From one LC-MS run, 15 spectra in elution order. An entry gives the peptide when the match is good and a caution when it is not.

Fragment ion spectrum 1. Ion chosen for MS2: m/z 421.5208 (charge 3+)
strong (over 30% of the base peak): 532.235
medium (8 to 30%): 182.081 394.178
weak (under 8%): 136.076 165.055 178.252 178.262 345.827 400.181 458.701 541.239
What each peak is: 182.081 (y1 +Y), 541.239 (b8++), 458.701 (b7-H2O++), 532.235 (b8-H2O++), 136.076 (immonium Y)
Ranked matches:
1. ETERRM[Oxidation]DFY 0.60
Precursor neutral mass: 1261.541 Da

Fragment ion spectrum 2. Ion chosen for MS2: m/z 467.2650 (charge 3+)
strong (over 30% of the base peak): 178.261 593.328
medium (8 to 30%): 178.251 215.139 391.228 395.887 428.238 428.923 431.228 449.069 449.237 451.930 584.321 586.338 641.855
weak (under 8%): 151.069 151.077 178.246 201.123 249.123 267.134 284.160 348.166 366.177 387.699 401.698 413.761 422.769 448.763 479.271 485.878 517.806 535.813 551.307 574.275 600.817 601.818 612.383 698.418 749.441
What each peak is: 215.139 (y2 +PV), 698.418 (y6), 413.761 (y7++ +K), 517.806 (y9++ +AH), 586.338 (y10++ +H), 391.228 (y10+++), 428.923 (y11+++ +L), 366.177 (b3 +DLH), 574.275 (b5 +AH), 535.813 (b9++), 593.328 (b10++ +D), 641.855 (b11++ +P), 348.166 (b3-H2O), 584.321 (b10-H2O++), 201.123 (a2)
Ranked matches:
1. DLHAHKLRVDPV 0.99
Modifications: none
Intensity explained: 45%
Precursor neutral mass: 1398.773 Da
Order taken from the database: A4-H5, L7-V9

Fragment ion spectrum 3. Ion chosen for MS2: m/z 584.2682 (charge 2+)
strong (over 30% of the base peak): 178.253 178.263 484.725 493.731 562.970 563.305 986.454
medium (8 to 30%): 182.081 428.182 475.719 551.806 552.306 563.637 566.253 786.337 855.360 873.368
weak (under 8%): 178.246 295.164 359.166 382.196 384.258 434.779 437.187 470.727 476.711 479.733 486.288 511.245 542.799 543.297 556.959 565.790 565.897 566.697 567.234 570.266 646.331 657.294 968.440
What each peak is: 182.081 (y1 +Y), 295.164 (y2 +L), 382.196 (y3 +S), 359.166 (b3 +RSD), 570.266 (b5 +PN), 657.294 (b6 +S), 786.337 (b7 +E), 873.368 (b8 +S), 437.187 (b8++), 986.454 (b9 +L), 493.731 (b9++), 855.360 (b8-H2O), 428.182 (b8-H2O++), 968.440 (b9-H2O), 484.725 (b9-H2O++)
Ranked matches:
1. RSDPNSESLY 0.99
Modifications: none
Intensity explained: 44%
Protein: Selenocysteine insertion sequence-binding protein 2-like (SECISBP2L, Q93073)
Protein's organism: Homo sapiens
Precursor neutral mass: 1166.522 Da
Order taken from the database: R1-D3, P4-N5

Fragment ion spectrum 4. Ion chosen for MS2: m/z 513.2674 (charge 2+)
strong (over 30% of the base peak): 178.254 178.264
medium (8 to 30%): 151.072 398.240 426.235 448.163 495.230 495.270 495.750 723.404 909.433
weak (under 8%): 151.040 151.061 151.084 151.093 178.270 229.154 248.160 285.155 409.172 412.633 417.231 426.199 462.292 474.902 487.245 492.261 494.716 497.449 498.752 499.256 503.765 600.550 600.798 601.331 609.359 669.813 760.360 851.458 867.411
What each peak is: 248.160 (y2 +TK), 462.292 (y4 +TL), 609.359 (y5 +F), 723.404 (y6 +N), 851.458 (y7 +Q), 426.235 (y7++), 417.231 (y7-H2O++), 760.360 (b7-H2O)
Ranked matches:
1. SSQNFTLTK 0.90
Modifications: none
Intensity explained: 14%
Protein: Cyclin-J-like protein (CCNJL, Q8IV13)
Protein's organism: Homo sapiens
Precursor neutral mass: 1024.520 Da
Order taken from the database: T6-L7, T8-K9

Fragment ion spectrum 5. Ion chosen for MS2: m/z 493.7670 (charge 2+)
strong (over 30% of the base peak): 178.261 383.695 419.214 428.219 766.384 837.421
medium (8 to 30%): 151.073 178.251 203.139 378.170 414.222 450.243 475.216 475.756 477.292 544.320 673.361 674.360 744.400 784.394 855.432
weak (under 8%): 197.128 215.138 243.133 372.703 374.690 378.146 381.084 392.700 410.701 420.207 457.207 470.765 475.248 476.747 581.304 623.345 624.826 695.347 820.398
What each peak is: 203.139 (y2 +AL), 544.320 (y5 +RNA), 673.361 (y6 +E), 744.400 (y7 +A), 372.703 (y7++), 243.133 (b2 +EL), 784.394 (b7), 392.700 (b7++), 855.432 (b8 +A), 428.219 (b8++), 581.304 (b5-H2O), 695.347 (b6-H2O), 766.384 (b7-H2O), 383.695 (b7-H2O++), 837.421 (b8-H2O), 419.214 (b8-H2O++), 215.138 (a2)
Ranked matches:
1. ELAERNAAL 0.99
Modifications: none
Intensity explained: 66%
Protein: TSC22 domain family protein 4 (TSC22D4, Q9Y3Q8)
Protein's organism: Homo sapiens
Precursor neutral mass: 985.519 Da
Order taken from the database: E1-L2, R5-A7

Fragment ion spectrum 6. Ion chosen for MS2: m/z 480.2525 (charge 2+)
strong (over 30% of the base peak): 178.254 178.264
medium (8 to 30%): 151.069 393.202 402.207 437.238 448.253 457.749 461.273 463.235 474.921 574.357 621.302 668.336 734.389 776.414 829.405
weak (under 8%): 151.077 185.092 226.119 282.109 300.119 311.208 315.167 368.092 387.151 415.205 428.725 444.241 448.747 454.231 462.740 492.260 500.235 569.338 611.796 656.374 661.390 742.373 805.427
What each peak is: 492.260 (y4), 621.302 (y5 +E), 734.389 (y6 +I), 805.427 (y7 +A), 226.119 (b3 +GPA), 448.253 (precursor-CH4SO++)
Ranked matches:
1. GPAIERM[Oxidation]GL 0.90
Modifications: oxidation on M7
Intensity explained: 12%
Protein: Heterogeneous nuclear ribonucleoprotein M (HNRNPM, P52272)
Protein's organism: Homo sapiens
Precursor neutral mass: 958.490 Da
Order taken from the database: G1-P2, R6-L9
Another precursor seems to contribute: SPDSLKNSL (2+, m/z 480.75): 185.092 (b2), 300.119 (b3), 387.151 (b4), 461.273 (y4), 500.235 (b5), 574.357 (y5), 661.390 (y6), 742.373 (b7), 776.414 (y7), 829.405 (b8)

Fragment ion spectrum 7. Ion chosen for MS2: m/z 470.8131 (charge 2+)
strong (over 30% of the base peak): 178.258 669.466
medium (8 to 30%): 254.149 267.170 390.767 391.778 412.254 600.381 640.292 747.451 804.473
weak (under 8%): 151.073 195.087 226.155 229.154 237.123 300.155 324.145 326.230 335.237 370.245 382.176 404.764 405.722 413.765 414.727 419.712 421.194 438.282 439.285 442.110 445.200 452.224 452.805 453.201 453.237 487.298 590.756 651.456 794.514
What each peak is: 669.466 (y6), 335.237 (y6++), 391.778 (y7++ +L), 794.514 (b8), 254.149 (b3-H2O)
Ranked matches:
1. GTLPAKLLK 0.90
Modifications: none
Intensity explained: 21%
Protein: Prostaglandin reductase 3 (PTGR3, Q8N4Q0)
Protein's organism: Homo sapiens
Precursor neutral mass: 939.612 Da
Order taken from the database: G1-T2, P4-L8

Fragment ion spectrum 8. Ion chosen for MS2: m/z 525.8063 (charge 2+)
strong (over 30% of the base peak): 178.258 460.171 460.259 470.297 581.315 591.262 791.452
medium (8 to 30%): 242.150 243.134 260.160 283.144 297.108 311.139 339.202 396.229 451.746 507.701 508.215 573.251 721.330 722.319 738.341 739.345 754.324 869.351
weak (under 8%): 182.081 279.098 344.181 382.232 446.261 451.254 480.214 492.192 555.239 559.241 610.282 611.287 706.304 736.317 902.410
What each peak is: 260.160 (y2 +QL), 470.297 (y4 +PL), 581.315 (b6), 791.452 (b8 +PL), 460.259 (b9++ +Q), 242.150 (y2-H2O), 243.134 (y2-NH3), 451.254 (b9-H2O++), 451.746 (b9-NH3++), 339.202 (int QPL)
Ranked matches:
1. APRAGQPLQL 0.90
Modifications: none
Intensity explained: 38%
Protein: 3-mercaptopyruvate sulfurtransferase (MPST, P25325)
Protein's organism: Homo sapiens
Precursor neutral mass: 1049.598 Da
Order taken from the database: A1-Q6, P7-L8
Another precursor seems to contribute: TSDSTVYDY (2+, m/z 525.72): 182.081 (y1), 297.108 (y2), 460.171 (y3), 492.192 (b5), 559.241 (y4), 591.262 (b6), 754.324 (b7), 869.351 (b8)

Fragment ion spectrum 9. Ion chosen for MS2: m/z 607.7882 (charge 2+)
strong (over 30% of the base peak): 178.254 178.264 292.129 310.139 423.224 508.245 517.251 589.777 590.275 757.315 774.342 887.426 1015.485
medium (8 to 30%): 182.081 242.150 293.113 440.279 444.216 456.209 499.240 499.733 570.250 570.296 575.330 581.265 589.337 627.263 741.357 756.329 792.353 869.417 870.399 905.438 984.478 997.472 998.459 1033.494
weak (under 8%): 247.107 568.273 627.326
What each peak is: 182.081 (y1 +Y), 310.139 (y2 +Q), 423.224 (y3 +L), 570.296 (y4 +F), 741.357 (y6 +NG), 984.478 (y8 +DK), 792.353 (b7), 905.438 (b8 +L), 1033.494 (b9 +Q), 517.251 (b9++), 292.129 (y2-H2O), 293.113 (y2-NH3), 456.209 (b4-H2O), 570.250 (b5-H2O), 774.342 (b7-H2O), 887.426 (b8-H2O), 444.216 (b8-H2O++), 1015.485 (b9-H2O), 508.245 (b9-H2O++), 242.150 (int LQ)
Ranked matches:
1. ETDKNGFLQY 0.99
Modifications: none
Intensity explained: 60%
Protein: Nicotinamide riboside kinase 1 (NMRK1, Q9NWW6)
Protein's organism: Homo sapiens
Precursor neutral mass: 1213.562 Da
Order taken from the database: E1-T2, D3-K4, N5-G6

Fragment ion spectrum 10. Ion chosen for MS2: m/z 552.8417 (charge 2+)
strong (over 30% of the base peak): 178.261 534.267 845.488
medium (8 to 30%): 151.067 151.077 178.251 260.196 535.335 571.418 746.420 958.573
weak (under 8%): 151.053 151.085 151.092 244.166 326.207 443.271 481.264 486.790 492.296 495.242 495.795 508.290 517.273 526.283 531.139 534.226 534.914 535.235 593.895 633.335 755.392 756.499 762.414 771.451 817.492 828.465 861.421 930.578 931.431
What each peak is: 260.196 (y2 +LK), 571.418 (y5 +VLV), 534.267 (b4), 633.335 (b5 +V), 746.420 (b6 +L), 845.488 (b7 +V), 958.573 (b8 +L), 828.465 (b7-NH3), 817.492 (a7), 930.578 (a8)
Ranked matches:
1. RVYDVLVLK 0.99
Modifications: none
Intensity explained: 45%
Protein: Lymphocyte antigen 6 complex locus protein G6f (LY6G6F, Q5SQ64)
Protein's organism: Homo sapiens
Precursor neutral mass: 1103.669 Da
Order taken from the database: R1-D4

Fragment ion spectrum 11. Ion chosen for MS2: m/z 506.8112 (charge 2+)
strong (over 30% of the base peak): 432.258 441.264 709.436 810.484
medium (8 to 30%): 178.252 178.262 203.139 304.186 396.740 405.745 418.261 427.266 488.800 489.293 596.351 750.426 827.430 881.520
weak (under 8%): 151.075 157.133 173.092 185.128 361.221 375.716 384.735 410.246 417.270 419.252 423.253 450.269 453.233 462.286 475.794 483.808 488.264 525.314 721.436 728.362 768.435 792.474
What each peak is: 203.139 (y2 +AL), 304.186 (y3 +T), 417.270 (y4 +L), 525.314 (b5), 596.351 (b6 +A), 709.436 (b7 +L), 810.484 (b8 +T), 405.745 (b8++), 881.520 (b9 +A), 441.264 (b9++), 185.128 (y2-H2O), 462.286 (y9-H2O++), 792.474 (b8-H2O), 396.740 (b8-H2O++), 432.258 (b9-H2O++), 173.092 (int TA)
Ranked matches:
1. APRTVALTAL 0.99
Modifications: none
Intensity explained: 66%
Protein: HLA class II histocompatibility antigen, DP beta 1 chain (HLA-DPB1, P04440)
Protein's organism: Homo sapiens
Precursor neutral mass: 1011.608 Da
Order taken from the database: A1-V5

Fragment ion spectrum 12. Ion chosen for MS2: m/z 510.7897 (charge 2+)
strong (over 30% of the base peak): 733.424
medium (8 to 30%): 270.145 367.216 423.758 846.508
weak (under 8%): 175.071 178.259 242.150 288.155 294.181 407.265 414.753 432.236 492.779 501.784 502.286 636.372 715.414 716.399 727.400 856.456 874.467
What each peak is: 294.181 (y2 +FK), 407.265 (y3 +L), 636.372 (y5 +TQ), 733.424 (y6 +P), 367.216 (y6++), 846.508 (y7 +L), 423.758 (y7++), 175.071 (b2 +SS), 288.155 (b3 +L), 727.400 (b7), 874.467 (b8 +F), 715.414 (y6-H2O), 716.399 (y6-NH3), 414.753 (y7-H2O++), 270.145 (b3-H2O), 856.456 (b8-H2O), 501.784 (precursor-H2O++), 242.150 (int QL)
Ranked matches:
1. SSLPTQLFK 0.99
Modifications: none
Intensity explained: 93%
Protein: Insulin-like growth factor 1 (IGF1, P05019)
Protein's organism: Homo sapiens
Precursor neutral mass: 1019.565 Da
Order taken from the database: T5-Q6

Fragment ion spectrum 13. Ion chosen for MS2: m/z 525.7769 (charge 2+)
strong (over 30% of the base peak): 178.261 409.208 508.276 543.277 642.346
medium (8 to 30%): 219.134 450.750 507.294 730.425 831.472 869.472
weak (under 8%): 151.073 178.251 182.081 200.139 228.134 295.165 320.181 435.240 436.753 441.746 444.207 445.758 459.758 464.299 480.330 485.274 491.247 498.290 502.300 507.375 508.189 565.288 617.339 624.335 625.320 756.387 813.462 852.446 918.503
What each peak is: 182.081 (y1 +Y), 295.165 (y2 +L), 409.208 (y3 +N), 508.276 (y4 +V), 444.207 (b4), 543.277 (b5 +V), 642.346 (b6 +V), 756.387 (b7 +N), 869.472 (b8 +L), 491.247 (y4-NH3), 624.335 (b6-H2O), 625.320 (b6-NH3), 852.446 (b8-NH3), 200.139 (int NL-CO), 228.134 (int NL)
Ranked matches:
1. VTENVVNLY 0.99
Modifications: none
Intensity explained: 67%
Protein: Integrin beta-3 (ITGB3, P05106)
Protein's organism: Homo sapiens
Precursor neutral mass: 1049.539 Da
Order taken from the database: V1-N4

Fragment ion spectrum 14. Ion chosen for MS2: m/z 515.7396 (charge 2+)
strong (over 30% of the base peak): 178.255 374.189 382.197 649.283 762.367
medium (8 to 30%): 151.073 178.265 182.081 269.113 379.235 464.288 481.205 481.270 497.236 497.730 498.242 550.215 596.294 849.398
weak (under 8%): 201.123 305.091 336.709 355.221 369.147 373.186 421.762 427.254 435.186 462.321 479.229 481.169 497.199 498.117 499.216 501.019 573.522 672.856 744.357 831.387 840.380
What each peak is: 182.081 (y1 +Y), 269.113 (y2 +S), 382.197 (y3 +L), 481.270 (y4 +V), 596.294 (y5 +D), 435.186 (b4), 550.215 (b5 +D), 649.283 (b6 +V), 762.367 (b7 +L), 849.398 (b8 +S), 840.380 (y7-H2O), 744.357 (b7-H2O), 831.387 (b8-H2O), 201.123 (int LS)
Ranked matches:
1. ATDFDVLSY 0.95
Modifications: none
Intensity explained: 52%
Protein: Phosphatidylinositol-3-phosphatase SAC1 (SACM1L, Q9NTJ5)
Protein's organism: Homo sapiens
Precursor neutral mass: 1029.465 Da
Order taken from the database: A1-F4

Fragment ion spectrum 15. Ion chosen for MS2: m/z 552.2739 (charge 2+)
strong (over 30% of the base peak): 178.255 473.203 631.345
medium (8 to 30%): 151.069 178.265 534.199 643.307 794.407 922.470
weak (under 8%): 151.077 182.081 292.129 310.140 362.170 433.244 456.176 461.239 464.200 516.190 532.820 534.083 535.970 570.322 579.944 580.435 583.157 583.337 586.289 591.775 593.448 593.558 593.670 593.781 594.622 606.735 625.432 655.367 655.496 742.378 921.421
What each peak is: 182.081 (y1 +Y), 310.140 (y2 +Q), 473.203 (y3 +Y), 586.289 (y4 +L), 643.307 (y5 +G), 742.378 (y6 +V), 362.170 (b3 +FVD), 461.239 (b4 +V), 631.345 (b6 +GL), 794.407 (b7 +Y), 922.470 (b8 +Q), 292.129 (y2-H2O), 456.176 (y3-NH3), 433.244 (a4)
Ranked matches:
1. FVDVGLYQY 0.99
Modifications: none
Intensity explained: 63%
Protein: Fibrocystin-L (PKHD1L1, Q86WI1)
Protein's organism: Homo sapiens
Precursor neutral mass: 1102.533 Da
Order taken from the database: F1-D3

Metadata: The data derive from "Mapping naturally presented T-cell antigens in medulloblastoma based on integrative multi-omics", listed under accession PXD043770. The sample analysed here came from Homo sapiens. Recorded for this sample: material: brain tumor tissue; clinical group: medulloblastoma; extract: HLA class I immunoprecipitation (W6/32). No protease was used to prepare these peptides. MS instrument: Orbitrap Fusion Lumos | fragmentation: CID.